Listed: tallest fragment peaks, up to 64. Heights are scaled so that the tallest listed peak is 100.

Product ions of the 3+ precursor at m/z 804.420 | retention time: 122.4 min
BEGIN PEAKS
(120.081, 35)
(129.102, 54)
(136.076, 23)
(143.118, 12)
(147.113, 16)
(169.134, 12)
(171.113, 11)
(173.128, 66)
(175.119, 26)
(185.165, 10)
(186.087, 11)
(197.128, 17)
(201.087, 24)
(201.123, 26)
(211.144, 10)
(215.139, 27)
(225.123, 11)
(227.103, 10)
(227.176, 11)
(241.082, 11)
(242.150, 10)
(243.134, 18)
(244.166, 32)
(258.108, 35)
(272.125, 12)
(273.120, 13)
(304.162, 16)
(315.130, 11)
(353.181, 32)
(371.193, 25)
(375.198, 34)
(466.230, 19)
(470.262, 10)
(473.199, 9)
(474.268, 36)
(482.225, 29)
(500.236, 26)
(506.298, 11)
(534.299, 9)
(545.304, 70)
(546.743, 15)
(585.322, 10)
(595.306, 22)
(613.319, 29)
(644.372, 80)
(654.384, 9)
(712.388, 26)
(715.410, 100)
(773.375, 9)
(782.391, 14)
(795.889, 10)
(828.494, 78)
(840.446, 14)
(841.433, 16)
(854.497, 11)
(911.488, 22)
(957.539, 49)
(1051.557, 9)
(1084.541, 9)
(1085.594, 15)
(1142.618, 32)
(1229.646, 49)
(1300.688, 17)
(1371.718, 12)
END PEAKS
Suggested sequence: ELQELVQAEAASGQELAVAVAER
Estimated probability: 99%
Formula: C102H171N29O38
Calculated monoisotopic mass: 2410.2340 Da
Share of listed intensity explained: 70%
Cleavages seen: 21 of 22
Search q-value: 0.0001
Fragment matches:
143.118  internal AV-28
171.113  internal AV
175.119  y1
186.087  internal GQ
201.087  internal AE
215.139  a2
225.123  b2-18
242.150  internal LQ
243.134  b2
258.108  internal QE
272.125  internal AEA
273.120  internal SGQ
304.162  y2
315.130  internal GQE
353.181  b3-18
371.193  b3
375.198  y3
470.262  y9-18^2+
474.268  y4
482.225  b4-18
500.236  b4
534.299  y10-18^2+
545.304  y5
585.322  a5
595.306  b5-18
613.319  b5
644.372  y6
712.388  b6
715.410  y7
828.494  y8
840.446  b7
841.433  y17-18^2+
911.488  b8
957.539  y9
1085.594  y10
1142.618  y11
1229.646  y12
1300.688  y13
1371.718  y14

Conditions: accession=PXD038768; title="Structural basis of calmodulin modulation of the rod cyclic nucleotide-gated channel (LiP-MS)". organism=Bos taurus. Experimental condition: material: rod outer segment membranes. The proteins had been digested by trypsin. Spectra were acquired by HCD fragmentation; the instrument was Orbitrap Exploris 480.